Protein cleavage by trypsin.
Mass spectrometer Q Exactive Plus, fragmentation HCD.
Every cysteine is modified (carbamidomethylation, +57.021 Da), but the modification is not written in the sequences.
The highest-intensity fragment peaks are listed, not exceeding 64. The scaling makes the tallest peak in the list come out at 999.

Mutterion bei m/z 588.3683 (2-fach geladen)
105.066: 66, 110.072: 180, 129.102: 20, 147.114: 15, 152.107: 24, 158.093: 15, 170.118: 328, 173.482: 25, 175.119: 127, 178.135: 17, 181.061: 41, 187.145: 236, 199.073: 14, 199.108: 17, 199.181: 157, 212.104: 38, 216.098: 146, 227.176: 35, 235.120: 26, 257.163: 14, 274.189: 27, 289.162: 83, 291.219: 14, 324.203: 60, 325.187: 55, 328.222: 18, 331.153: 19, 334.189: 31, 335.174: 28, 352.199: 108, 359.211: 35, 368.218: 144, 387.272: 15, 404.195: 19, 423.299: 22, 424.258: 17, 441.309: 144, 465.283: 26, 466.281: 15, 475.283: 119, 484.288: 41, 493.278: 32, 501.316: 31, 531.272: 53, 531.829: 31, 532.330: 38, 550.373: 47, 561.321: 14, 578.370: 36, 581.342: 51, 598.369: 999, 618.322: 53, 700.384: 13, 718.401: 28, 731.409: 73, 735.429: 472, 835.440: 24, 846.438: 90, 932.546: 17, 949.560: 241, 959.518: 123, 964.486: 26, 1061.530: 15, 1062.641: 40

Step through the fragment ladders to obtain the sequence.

The neutral mass of the precursor (m/z 588.3683, 2+) is 1174.722 Da.

Start at 19.018 (water plus a proton) and follow the y series from the C-terminus:
y1 175.119: +156.101 = R
y2 274.189: +99.070 = V
y3 387.272: +113.083 = L/I
y4 501.316: +114.044 = N
y5 598.369: +97.053 = P
y6 735.429: +137.060 = H
y? 949.560: +214.131 = a gap (could be L/I + T, in either order)
y? 1062.641: +113.081 = L/I
From the final y ion to the whole peptide (MH+): 113.09 = L/I

b series, N-terminal end first, starting from the mass of a proton (1.007):
b2 227.176: +226.169 = a mass that would fit L/I + L/I
b? 441.309: +214.133 = a gap (could be L/I + T, in either order)
b? 578.370: +137.061 = H

Putting the steps together: LL[gap 214.133]HPNLVR. This is not a full sequence. L stands for leucine or isoleucine, which have the same mass.

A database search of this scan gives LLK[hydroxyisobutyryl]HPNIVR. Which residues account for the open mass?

Gap 214.133 -> K[hydroxyisobutyryl] (214.132)
Its calculated mass is 1174.719 Da, and the precursor gives 1174.722.

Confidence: probable, 90%
Peak annotations: y1+ +R at 175.119; y2+ +V at 274.189; y3+ +I at 387.272; y4+ +N at 501.316; y5+ +P at 598.369; y6+ +H at 735.429; y6++ at 368.218; y7+ +K[hydroxyisobutyryl] at 949.560; y7++ at 475.283; y8+ +L at 1062.641; y8++ at 531.829; b2+ +LL at 227.176; b3+ +K[hydroxyisobutyryl] at 441.309; b4+ +H at 578.370; y1-NH3+ at 158.093; y2-NH3+ at 257.163; y4-NH3+ at 484.288; y5-NH3+ at 581.342; y6-NH3+ at 718.401; b3-H2O+ at 423.299; a2+ at 199.181; a4+ at 550.373; int PN at 212.104; int HP at 235.120; int K[hydroxyisobutyryl]H-CO at 324.203; int PNI at 325.187; int LK[hydroxyisobutyryl] at 328.222; int K[hydroxyisobutyryl]H at 352.199; int PNIV at 424.258; int LK[hydroxyisobutyryl]H at 465.283; immonium H at 110.072; y8++ isotope at 532.330